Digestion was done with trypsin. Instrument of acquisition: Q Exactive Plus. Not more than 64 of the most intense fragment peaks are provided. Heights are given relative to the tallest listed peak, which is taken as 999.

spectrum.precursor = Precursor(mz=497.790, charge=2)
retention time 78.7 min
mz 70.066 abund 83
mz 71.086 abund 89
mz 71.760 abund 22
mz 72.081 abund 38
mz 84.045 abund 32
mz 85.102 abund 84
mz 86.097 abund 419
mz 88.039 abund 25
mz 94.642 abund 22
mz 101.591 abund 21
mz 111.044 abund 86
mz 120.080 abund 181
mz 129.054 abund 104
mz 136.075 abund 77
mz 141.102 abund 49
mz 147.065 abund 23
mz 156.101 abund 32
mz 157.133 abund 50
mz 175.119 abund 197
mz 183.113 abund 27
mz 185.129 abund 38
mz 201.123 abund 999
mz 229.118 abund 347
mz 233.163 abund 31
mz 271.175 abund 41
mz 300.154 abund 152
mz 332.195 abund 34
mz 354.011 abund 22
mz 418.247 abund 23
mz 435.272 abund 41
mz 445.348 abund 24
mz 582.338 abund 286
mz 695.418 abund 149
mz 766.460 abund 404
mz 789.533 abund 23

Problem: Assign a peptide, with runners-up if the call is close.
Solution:
- DIALFFLR (99%)

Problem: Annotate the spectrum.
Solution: 86.097 is imm L/I | 88.039 is a1 | 120.080 is imm F | 157.133 is internal-IA-CO | 175.119 is y1 | 185.129 is internal-IA | 201.123 is a2 | 229.118 is b2 | 271.175 is y2-NH3 | 300.154 is b3 | 332.195 is internal-ALF | 418.247 is y3-NH3 | 435.272 is y3 | 582.338 is y4 | 695.418 is y5 | 766.460 is y6